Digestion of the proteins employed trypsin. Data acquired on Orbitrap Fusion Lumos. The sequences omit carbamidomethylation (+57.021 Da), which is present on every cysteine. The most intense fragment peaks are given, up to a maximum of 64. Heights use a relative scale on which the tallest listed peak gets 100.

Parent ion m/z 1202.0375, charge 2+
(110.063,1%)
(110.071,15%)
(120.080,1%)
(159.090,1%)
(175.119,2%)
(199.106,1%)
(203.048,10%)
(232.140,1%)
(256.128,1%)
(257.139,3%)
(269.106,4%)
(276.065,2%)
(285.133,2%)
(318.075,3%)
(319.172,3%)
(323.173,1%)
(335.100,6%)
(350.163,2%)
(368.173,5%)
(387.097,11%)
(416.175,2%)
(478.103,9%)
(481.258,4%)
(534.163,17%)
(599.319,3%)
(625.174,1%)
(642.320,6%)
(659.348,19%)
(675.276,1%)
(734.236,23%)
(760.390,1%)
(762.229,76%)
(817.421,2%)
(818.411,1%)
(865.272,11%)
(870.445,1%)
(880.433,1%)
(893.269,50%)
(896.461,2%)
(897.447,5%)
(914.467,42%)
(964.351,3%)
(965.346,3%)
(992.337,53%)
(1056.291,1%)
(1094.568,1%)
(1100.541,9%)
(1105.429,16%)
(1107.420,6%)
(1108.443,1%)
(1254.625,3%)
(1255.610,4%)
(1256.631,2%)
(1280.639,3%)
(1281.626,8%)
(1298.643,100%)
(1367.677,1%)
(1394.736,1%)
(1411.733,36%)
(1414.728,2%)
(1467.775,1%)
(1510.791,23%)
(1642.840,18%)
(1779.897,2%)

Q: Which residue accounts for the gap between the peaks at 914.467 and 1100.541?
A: It works out to 186.074, which fits tryptophan (W) (residue mass 186.079).

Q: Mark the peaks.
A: 110.071 [imm H], 120.080 [imm F], 159.090 [imm W], 175.119 [y1], 199.106 [int(PT)], 203.048 [b1], 232.140 [y2], 256.128 [int(PGT)], 257.139 [int(FH-CO)], 269.106 [int(HM)], 276.065 [int(DC)], 285.133 [int(FH)], 318.075 [b2], 319.172 [y3], 368.173 [int(HMV)], 416.175 [int(FHM)], 478.103 [b3], 481.258 [int(HMVL)], 625.174 [b4], 642.320 [y7-NH3], 659.348 [y7], 734.236 [a5], 760.390 [y8], 762.229 [b5], 817.421 [y9], 865.272 [a6], 893.269 [b6], 896.461 [y10-H2O], 897.447 [y10-NH3], 914.467 [y10], 964.351 [a7], 965.346 [a7 isotope], 992.337 [b7], 1100.541 [y11], 1105.429 [b8], 1280.639 [y13-H2O], 1281.626 [y13-NH3], 1298.643 [y13], 1411.733 [y14], 1510.791 [y15]

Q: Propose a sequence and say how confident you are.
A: {"(+42.01)-CDCFHMVLPTWPGTPGSVSGR": "99%"}

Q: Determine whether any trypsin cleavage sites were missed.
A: No.

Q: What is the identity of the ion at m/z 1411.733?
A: m/z 1411.733 is labelled y14, which refers to the last 14 residues (LPTWPGTPGSVSGR), charge 1+.

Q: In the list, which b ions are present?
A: b1, b2, b3, b4, b5, b6, b7 and b8.